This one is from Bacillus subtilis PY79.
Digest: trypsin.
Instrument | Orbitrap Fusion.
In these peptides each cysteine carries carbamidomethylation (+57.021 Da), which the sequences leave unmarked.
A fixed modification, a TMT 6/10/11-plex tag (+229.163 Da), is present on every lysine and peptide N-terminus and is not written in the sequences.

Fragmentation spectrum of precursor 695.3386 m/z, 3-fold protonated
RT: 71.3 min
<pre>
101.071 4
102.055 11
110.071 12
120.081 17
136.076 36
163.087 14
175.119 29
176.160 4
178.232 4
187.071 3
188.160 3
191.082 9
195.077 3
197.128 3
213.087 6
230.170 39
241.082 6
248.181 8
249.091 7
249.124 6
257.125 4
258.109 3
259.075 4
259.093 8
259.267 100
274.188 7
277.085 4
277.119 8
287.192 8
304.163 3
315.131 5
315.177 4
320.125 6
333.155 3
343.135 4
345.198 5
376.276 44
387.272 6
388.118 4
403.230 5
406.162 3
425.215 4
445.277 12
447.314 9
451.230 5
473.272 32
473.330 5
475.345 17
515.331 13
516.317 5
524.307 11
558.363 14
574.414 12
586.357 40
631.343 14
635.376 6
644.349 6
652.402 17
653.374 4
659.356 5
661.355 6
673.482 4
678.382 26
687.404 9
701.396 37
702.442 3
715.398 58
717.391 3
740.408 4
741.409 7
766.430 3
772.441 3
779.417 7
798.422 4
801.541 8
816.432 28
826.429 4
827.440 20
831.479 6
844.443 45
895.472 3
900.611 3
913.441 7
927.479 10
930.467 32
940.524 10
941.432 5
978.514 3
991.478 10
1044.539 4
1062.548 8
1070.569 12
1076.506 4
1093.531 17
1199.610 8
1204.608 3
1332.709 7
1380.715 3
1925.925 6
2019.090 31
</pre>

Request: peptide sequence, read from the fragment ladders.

A neutral mass of 2082.994 Da follows from the precursor at m/z 695.3386 with charge 3+.

y ladder, read from the C-terminal end, beginning with water plus a proton (19.018):
y1 175.119: +156.101 = R
y2 274.188: +99.069 = V
y3 387.272: +113.084 = L/I
y4 515.331: +128.059 = Q
y(n) 701.396: +186.065 = a gap (could be W, or A + D, or E + G, in either order)
y(n) 930.467: +229.071 = a gap (could be D + N, in either order)
y(n) 1093.531: +163.064 = Y
Spacing between the final y ion and MH+: 990.47 = an open gap

Here is the b series, read from the N-terminus and starting from a proton (1.007):
b1 287.192: +286.185 = G with the terminal +229.16
b2 473.272: +186.080 = W
b3 586.357: +113.085 = L/I
b4 715.398: +129.041 = E
b5 844.443: +129.045 = E
b6 991.478: +147.035 = M(+15.99)

Result: GWLEEM(+15.99)Y<229.071><186.065>QLVR, incomplete where a mass is shown. I and L are not distinguished.

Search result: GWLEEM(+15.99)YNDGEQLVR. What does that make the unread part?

229.071: ND, 229.070 by calculation
186.065: GE, 186.064 by calculation
Calculated mass 2082.988 Da; observed 2082.994 Da.

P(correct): 99%
Fragment matches:
b_4	715.398
b_5	844.443
b_3	586.357
whole tag	230.170
y_6	701.396
imm. Y	136.076
y_8	930.467
b_2	473.272
y_1	175.119
y_9	1093.531
a_3	558.363
y_4	515.331
a_2	445.277
imm. E	102.055
b_6-CH4SO	927.479
b_6	991.478
a_4	687.404
b_1	287.192
y_8-NH3	913.441
y_2	274.188
y_3	387.272
internal GEQ	315.131
imm. Q	101.071
y_9-NH3	1076.506
b_5-H2O	826.429